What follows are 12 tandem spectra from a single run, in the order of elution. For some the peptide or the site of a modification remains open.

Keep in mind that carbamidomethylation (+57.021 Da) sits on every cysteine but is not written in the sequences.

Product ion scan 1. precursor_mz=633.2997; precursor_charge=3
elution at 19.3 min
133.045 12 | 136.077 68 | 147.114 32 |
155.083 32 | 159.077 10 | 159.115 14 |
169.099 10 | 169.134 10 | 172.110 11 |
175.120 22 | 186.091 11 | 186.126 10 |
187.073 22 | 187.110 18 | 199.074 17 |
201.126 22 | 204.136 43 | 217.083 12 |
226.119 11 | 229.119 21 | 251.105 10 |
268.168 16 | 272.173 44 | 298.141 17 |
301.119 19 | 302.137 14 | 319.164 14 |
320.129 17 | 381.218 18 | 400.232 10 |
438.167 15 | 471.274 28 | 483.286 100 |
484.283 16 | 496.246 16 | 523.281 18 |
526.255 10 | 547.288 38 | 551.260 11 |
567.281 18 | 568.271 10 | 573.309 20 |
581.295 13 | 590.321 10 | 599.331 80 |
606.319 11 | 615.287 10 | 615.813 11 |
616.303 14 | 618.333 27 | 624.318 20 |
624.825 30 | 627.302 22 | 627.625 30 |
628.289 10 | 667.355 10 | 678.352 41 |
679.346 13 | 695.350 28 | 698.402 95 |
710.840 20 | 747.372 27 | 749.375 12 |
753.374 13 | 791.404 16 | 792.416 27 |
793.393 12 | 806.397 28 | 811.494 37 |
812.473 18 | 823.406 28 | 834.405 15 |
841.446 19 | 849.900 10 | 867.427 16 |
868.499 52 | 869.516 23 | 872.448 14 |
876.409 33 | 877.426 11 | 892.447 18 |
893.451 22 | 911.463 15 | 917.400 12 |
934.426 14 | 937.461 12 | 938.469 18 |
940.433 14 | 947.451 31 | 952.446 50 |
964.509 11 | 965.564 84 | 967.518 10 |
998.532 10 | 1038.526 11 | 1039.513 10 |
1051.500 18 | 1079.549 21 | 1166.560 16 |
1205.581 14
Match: QADYCVSHMKPYVDGK (0.70)
Annotated peaks:
133.045,imm. C(cam)
136.077,imm. Y
147.114,y1
172.110,a2
186.126,y2-H2O
187.110,y2-NH3
204.136,y2
302.137,y3-NH3
319.164,y3
581.295,y5
627.625,precursor-NH3^3
678.352,y6
710.840,y12^2
849.900,y14^2
876.409,y15-H2O^2

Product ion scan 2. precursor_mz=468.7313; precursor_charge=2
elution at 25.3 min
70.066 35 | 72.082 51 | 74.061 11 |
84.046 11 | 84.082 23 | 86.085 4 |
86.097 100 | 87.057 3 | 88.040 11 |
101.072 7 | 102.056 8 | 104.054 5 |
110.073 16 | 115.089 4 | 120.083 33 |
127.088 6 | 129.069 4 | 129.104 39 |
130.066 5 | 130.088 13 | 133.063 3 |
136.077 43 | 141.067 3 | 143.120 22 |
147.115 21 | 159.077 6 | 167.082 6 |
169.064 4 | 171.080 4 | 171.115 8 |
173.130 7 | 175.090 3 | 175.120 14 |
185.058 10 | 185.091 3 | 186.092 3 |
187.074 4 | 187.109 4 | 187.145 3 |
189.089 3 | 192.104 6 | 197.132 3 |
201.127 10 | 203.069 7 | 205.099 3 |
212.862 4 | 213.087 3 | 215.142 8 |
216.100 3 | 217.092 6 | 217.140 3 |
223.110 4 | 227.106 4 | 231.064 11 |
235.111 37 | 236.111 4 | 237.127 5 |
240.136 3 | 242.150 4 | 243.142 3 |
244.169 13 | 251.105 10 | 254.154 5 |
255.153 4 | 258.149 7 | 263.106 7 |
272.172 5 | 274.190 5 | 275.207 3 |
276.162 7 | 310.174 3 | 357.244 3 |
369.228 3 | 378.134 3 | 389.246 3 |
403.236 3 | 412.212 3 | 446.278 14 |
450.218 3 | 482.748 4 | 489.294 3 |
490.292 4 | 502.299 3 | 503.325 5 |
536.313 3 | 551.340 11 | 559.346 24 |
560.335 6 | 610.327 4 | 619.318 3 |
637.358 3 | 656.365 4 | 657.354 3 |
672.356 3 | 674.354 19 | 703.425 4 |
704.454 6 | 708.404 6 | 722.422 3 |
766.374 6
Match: DFDGVEVR (0.65)
Annotated peaks:
72.082,imm. V
84.046,imm. E-H2O
88.040,a1
102.056,imm. E
120.083,imm. F
175.120,y1
235.111,a2
243.142,y4-NH3^2
263.106,b2
274.190,y2
378.134,b3
403.236,y3
502.299,y4
674.354,y6

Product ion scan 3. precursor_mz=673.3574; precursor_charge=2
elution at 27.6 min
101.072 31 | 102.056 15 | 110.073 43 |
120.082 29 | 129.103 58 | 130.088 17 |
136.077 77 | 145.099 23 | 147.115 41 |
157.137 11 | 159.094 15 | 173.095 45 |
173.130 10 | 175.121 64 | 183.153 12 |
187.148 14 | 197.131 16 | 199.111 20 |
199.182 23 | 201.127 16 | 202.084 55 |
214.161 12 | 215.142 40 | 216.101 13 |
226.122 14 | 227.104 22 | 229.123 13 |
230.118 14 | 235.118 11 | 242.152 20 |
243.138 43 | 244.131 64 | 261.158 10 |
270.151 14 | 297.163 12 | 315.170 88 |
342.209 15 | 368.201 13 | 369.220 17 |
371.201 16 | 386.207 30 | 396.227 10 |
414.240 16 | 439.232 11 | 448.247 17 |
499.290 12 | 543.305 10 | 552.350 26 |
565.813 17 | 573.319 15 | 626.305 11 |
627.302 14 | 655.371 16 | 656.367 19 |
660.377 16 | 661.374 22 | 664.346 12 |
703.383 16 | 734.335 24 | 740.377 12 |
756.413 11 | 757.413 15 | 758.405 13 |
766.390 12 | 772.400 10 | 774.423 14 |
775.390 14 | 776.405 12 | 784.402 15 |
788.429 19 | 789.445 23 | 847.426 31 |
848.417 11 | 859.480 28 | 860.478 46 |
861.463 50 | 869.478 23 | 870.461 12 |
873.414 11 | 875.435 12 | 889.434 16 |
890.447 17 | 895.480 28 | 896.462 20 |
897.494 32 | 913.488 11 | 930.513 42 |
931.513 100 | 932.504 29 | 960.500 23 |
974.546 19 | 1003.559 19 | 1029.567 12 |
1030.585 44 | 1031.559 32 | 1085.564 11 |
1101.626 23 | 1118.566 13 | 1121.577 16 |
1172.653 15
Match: SNLALLCQNQGK (0.90)
PTMs: only the fixed ones
Mass error: +13.6 ppm
Residues the ladder does not order: S1-N2, Q8-G11
Annotated peaks:
101.072,imm. Q
129.103,y1-H2O
130.088,y1-NH3
147.115,y1
202.084,b2
297.163,b3-H2O
315.170,b3
368.201,b4-H2O
386.207,b4
499.290,b5
664.346,precursor-H2O^2
734.335,y6
772.400,b7
847.426,y7
960.500,y8
1031.559,y9

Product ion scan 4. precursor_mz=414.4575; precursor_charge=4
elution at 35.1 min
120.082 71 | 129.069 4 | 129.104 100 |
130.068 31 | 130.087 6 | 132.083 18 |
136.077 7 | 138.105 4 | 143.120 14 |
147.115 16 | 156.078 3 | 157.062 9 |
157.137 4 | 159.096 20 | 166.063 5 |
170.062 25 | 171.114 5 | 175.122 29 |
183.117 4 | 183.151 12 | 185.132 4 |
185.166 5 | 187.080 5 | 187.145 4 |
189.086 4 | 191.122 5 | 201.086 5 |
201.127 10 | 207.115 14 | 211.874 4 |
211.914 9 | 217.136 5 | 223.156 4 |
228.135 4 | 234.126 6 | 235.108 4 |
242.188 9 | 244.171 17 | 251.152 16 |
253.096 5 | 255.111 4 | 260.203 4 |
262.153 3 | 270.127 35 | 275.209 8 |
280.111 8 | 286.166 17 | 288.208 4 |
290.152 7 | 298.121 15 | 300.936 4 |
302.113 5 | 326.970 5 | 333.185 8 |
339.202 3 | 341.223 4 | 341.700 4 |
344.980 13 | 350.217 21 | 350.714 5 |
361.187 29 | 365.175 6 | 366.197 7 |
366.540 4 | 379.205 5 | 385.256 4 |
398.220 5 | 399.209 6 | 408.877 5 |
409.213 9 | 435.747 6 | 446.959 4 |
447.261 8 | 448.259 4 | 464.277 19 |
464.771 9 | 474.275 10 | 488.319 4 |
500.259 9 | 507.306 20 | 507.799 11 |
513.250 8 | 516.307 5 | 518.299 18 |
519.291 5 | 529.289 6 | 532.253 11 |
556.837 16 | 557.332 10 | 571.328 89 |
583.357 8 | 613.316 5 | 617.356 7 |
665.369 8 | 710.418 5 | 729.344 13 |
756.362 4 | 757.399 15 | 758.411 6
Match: LHFDENSFFAGDKK (0.90)
PTMs: none
Mass error: +13.4 ppm
Residues the ladder does not order: L1-H2, E5-F8, G11-D12
Annotated peaks:
120.082,imm. F
129.104,y1-H2O
130.087,y1-NH3
138.105,y2^2
147.115,y1
223.156,a2
251.152,b2
275.209,y2
333.185,y6^2
398.220,b3
447.261,y4
513.250,b4
518.299,y5
665.369,y6

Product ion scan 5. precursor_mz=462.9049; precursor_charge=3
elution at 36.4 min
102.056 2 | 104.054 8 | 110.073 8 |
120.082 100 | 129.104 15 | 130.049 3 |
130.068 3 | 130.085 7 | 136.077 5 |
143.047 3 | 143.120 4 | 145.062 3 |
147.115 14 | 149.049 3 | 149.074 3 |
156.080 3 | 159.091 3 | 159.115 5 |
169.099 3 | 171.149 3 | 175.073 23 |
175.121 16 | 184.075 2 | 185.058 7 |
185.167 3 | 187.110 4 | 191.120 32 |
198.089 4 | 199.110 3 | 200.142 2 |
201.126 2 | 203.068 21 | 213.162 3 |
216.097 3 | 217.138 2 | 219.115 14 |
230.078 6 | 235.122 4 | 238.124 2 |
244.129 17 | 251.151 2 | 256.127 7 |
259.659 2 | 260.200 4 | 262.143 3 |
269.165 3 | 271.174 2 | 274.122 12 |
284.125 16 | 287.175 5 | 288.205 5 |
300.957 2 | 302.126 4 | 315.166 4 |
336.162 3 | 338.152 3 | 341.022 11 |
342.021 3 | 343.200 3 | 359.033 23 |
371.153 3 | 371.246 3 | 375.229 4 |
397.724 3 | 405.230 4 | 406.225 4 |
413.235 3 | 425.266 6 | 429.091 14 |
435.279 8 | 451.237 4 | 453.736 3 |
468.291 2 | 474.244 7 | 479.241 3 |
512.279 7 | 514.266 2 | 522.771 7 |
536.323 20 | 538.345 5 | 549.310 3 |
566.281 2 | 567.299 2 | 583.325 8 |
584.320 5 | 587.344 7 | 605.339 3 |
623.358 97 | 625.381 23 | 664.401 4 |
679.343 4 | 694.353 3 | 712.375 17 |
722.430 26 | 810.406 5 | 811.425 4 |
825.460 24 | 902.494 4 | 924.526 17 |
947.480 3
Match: DNLPHYNSWIK (0.75)
Annotated peaks:
110.073,imm. H
129.104,y1-H2O
130.085,y1-NH3
136.077,imm. Y
147.115,y1
159.091,imm. W
230.078,b2
260.200,y2
315.166,a3
474.244,y7^2
514.266,y8-NH3^2
522.771,y8^2
810.406,y6
947.480,y7

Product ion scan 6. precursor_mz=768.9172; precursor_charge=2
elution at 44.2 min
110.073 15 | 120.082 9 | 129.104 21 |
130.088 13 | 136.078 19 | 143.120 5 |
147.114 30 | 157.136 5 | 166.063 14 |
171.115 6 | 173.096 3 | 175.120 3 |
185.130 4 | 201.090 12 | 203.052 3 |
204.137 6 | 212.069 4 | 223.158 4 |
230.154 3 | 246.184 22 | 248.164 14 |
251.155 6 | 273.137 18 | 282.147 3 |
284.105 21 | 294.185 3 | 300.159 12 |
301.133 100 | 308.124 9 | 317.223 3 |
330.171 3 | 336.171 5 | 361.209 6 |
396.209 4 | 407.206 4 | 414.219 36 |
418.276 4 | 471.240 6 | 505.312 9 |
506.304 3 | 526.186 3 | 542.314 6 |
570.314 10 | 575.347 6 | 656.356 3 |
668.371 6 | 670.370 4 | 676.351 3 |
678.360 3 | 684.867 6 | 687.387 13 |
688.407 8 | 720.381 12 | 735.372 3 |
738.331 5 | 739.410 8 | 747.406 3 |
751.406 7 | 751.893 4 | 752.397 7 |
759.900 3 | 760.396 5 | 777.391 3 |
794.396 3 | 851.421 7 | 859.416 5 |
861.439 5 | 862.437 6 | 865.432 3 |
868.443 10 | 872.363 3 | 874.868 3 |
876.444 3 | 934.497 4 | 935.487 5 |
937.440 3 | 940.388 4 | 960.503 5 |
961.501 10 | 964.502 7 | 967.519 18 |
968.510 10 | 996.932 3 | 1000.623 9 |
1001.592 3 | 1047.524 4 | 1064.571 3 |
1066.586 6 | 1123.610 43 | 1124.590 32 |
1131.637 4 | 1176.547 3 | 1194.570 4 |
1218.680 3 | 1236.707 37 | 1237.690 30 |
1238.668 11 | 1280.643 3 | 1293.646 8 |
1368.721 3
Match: YHLGVVEAYSGLTK (0.99)
PTMs: none
Mass error: +14.0 ppm
Residues the ladder does not order: G11-L12
Annotated peaks:
110.073,imm. H
129.104,y1-H2O
130.088,y1-NH3
136.078,imm. Y
143.120,internal-LG-CO
147.114,y1
171.115,internal-LG
173.096,internal-EA-CO
201.090,internal-EA
223.158,internal-HL-CO
230.154,y2-H2O
248.164,y2
251.155,internal-HL
273.137,a2
282.147,internal-VEA-H2O
300.159,internal-VEA
301.133,b2
396.209,b3-H2O
414.219,b3
418.276,y4
471.240,b4
505.312,y5
542.314,a5
570.314,b5
668.371,y6
687.387,y13^2
739.410,y7
759.900,precursor-H2O^2
760.396,precursor-NH3^2
851.421,y8-NH3
868.443,y8
967.519,y9
1066.586,y10
1123.610,y11
1218.680,y12-H2O
1236.707,y12

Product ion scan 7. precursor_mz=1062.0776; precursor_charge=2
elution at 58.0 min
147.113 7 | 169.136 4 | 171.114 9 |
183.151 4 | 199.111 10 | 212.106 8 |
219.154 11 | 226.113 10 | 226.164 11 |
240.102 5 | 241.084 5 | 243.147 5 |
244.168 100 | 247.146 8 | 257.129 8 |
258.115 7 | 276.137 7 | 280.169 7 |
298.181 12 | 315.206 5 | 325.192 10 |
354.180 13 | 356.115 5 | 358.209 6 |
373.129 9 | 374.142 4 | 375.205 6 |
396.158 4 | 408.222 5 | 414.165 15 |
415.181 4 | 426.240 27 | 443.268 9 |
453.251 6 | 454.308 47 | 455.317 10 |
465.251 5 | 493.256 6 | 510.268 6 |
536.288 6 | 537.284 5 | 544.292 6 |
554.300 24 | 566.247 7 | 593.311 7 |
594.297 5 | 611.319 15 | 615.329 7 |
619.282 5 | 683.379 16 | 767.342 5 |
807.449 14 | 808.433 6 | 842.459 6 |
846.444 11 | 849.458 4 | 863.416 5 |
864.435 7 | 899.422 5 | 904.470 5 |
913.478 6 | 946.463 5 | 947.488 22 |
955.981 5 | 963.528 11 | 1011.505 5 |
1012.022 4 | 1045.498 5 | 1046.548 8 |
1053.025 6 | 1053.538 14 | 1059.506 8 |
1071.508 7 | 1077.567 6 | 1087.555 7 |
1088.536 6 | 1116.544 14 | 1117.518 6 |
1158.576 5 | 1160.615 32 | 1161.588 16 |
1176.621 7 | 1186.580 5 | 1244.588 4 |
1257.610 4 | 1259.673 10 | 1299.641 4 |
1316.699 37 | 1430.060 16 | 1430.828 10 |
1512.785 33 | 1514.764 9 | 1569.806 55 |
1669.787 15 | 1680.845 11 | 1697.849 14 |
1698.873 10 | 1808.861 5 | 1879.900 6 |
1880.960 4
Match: TPVQQGPVGVNVTYGGDPIPK (0.99)
PTMs: none
Mass error: +16.4 ppm
Residues the ladder does not order: T1-P2, P7-V8, G15-D17, P18-I19
Annotated peaks:
147.113,y1
171.114,a2
199.111,b2
244.168,y2
257.129,internal-QQ
280.169,b3-H2O
298.181,b3
325.192,internal-PVQ
408.222,b4-H2O
426.240,b4
453.251,internal-PVQQ
454.308,y4
510.268,internal-PVQQG
536.288,b5-H2O
554.300,b5
593.311,b6-H2O
594.297,b6-NH3
611.319,b6
683.379,y7
807.449,b8
846.444,y8
849.458,y17^2
904.470,y18-H2O^2
913.478,y18^2
947.488,y9
963.528,b10
1046.548,y10
1053.538,precursor-NH3^2
1077.567,b11
1160.615,y11
1176.621,b12
1259.673,y12
1299.641,y13-NH3
1316.699,y13
1512.785,y15
1569.806,y16
1669.787,b17
1680.845,y17-NH3

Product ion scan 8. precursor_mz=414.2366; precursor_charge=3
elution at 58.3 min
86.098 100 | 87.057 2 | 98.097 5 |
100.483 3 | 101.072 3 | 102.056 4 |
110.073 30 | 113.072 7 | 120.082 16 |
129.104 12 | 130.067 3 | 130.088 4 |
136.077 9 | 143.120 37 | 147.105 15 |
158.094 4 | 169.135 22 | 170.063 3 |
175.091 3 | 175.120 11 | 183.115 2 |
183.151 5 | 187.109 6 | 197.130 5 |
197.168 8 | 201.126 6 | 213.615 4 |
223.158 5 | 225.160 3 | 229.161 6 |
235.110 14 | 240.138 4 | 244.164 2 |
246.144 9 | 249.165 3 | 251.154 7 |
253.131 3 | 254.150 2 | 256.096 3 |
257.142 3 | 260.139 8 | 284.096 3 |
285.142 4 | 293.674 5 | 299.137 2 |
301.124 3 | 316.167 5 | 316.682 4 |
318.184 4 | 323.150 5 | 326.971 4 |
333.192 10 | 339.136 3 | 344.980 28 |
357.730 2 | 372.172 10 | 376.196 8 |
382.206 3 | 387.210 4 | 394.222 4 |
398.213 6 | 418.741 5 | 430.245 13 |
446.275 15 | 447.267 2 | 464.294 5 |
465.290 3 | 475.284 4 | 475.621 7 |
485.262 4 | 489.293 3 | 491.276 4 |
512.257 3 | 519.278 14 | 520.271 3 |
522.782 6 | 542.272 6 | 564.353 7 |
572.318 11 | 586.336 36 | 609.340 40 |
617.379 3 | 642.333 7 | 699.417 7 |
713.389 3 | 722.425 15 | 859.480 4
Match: PVGQHIYLSAR (0.99)
PTMs: none
Mass error: +12.5 ppm
Residues the ladder does not order: S9-A10
Annotated peaks:
86.098,imm. L/I
101.072,imm. Q
110.073,imm. H
136.077,imm. Y
158.094,y1-NH3
169.135,a2
175.120,y1
183.115,internal-LS-H2O
197.130,b2
201.126,internal-LS
223.158,internal-HI-CO
251.154,internal-HI
254.150,b3
260.139,b5^2
316.167,y3-NH3
316.682,b6^2
323.150,internal-GQH
333.192,y3
382.206,b4
398.213,b7^2
430.245,y7^2
446.275,y4
485.262,y8-H2O^2
491.276,a5
519.278,b5
522.782,y9^2
542.272,internal-QHIY
572.318,y10^2
609.340,y5
722.425,y6
859.480,y7

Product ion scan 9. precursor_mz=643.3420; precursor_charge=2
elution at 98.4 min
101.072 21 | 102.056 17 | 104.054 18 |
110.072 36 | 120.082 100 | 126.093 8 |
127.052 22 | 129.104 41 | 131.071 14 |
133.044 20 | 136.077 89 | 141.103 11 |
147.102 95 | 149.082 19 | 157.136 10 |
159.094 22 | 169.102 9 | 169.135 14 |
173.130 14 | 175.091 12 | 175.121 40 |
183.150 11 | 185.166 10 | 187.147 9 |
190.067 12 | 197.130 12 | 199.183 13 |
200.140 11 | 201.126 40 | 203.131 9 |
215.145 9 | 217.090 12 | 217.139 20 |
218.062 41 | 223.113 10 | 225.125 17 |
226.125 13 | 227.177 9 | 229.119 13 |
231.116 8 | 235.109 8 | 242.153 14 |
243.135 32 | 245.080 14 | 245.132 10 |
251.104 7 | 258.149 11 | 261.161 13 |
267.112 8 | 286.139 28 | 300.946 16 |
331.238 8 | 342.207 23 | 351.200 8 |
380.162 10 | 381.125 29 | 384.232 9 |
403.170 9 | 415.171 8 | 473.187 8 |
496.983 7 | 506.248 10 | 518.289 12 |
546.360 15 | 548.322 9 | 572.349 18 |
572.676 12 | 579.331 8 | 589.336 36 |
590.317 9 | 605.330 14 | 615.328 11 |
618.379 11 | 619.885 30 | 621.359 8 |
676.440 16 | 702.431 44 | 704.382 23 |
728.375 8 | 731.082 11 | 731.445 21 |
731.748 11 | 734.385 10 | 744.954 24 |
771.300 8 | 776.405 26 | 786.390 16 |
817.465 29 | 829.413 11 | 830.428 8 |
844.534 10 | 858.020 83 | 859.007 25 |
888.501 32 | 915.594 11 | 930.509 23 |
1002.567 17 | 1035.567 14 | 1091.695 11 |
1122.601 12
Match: YSFWLATIER (0.90)
PTMs: none
Mass error: +14.9 ppm
Residues the ladder does not order: W4-L5, T7-E9
Annotated peaks:
102.056,imm. E
120.082,imm. F
136.077,imm. Y
159.094,imm. W
175.121,y1
223.113,a2
251.104,b2
380.162,b3-H2O
518.289,y4
589.336,y5
888.501,y7
1035.567,y8
1122.601,y9

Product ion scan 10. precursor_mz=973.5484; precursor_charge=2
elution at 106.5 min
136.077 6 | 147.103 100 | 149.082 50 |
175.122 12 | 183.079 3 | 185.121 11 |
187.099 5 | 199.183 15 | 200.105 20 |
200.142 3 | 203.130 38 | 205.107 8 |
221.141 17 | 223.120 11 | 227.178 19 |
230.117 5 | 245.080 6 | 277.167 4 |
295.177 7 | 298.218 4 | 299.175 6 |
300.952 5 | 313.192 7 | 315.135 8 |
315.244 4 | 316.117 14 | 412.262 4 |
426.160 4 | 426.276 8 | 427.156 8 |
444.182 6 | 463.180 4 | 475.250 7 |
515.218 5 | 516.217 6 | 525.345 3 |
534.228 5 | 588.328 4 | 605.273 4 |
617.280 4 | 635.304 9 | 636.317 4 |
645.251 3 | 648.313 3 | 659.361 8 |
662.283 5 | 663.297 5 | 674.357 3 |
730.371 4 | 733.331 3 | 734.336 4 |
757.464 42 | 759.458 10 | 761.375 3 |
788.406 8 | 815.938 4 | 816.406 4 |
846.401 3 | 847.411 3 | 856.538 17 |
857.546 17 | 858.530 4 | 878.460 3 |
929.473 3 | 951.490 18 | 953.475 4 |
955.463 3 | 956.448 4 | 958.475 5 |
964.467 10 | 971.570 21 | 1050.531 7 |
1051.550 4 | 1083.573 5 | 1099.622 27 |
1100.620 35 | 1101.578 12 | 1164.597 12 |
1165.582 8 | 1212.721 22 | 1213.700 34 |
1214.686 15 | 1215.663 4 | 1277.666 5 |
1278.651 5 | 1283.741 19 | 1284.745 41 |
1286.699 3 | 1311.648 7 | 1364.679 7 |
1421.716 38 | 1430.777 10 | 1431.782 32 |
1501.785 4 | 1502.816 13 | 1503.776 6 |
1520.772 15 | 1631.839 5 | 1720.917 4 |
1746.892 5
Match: not identified

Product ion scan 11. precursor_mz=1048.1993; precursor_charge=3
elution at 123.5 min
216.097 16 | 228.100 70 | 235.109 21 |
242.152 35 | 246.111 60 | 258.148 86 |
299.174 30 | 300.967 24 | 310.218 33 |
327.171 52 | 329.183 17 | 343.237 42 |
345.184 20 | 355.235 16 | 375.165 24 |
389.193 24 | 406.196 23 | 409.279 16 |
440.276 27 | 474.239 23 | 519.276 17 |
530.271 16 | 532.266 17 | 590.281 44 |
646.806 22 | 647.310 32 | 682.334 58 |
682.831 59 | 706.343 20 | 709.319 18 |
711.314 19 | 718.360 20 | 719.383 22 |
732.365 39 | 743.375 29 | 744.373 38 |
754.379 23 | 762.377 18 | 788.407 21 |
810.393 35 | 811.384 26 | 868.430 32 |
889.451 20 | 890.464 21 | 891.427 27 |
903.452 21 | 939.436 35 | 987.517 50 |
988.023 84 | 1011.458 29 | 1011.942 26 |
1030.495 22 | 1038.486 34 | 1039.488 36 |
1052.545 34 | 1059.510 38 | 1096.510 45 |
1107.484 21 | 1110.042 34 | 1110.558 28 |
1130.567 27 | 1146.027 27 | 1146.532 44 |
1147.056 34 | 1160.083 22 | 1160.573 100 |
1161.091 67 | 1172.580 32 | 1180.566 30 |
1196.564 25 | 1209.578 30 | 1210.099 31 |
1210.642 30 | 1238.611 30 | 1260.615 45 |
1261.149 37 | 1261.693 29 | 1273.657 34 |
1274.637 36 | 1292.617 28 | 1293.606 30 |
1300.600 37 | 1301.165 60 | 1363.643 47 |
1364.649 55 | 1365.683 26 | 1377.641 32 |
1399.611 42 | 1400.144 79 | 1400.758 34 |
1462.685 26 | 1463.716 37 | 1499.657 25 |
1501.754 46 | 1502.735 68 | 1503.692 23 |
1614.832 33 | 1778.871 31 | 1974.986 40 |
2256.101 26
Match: no confident match

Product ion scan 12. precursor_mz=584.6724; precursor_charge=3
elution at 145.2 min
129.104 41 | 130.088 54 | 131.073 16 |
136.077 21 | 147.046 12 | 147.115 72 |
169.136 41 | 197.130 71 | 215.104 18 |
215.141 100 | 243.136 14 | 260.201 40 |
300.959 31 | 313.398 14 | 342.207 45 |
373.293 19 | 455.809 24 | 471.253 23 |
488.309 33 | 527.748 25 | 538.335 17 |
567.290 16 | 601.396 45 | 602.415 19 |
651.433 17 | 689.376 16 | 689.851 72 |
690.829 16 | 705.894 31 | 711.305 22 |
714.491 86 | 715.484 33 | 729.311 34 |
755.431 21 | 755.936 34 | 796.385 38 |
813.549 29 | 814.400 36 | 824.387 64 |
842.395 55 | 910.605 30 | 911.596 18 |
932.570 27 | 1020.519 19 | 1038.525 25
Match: EIVDSYLPVILDIIK and a sodium ion in place of a proton (+21.982 Da), position not fixed by the fragments (0.90)
Annotated peaks:
129.104,y1-H2O
130.088,y1-NH3
136.077,imm. Y
147.115,y1
169.136,internal-PV-CO
197.130,internal-PV
215.141,a2
243.136,b2
260.201,y2
342.207,b3
455.809,y8^2
488.309,y4
601.396,y5
705.894,y12^2
711.305,b6-H2O
714.491,y6
729.311,b6
755.431,y13^2
755.936,y13^2 isotope
813.549,y7
814.400,a7
824.387,b7-H2O
842.395,b7
910.605,y8
1020.519,b9-H2O
1038.525,b9

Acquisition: Organism of origin: Homo sapiens. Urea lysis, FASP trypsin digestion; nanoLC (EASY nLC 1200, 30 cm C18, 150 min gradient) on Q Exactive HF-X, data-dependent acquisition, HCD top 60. Conditions of this sample: strain: HK-2; material: cells. Cleavage enzyme: trypsin. Note that fragmentation was by HCD.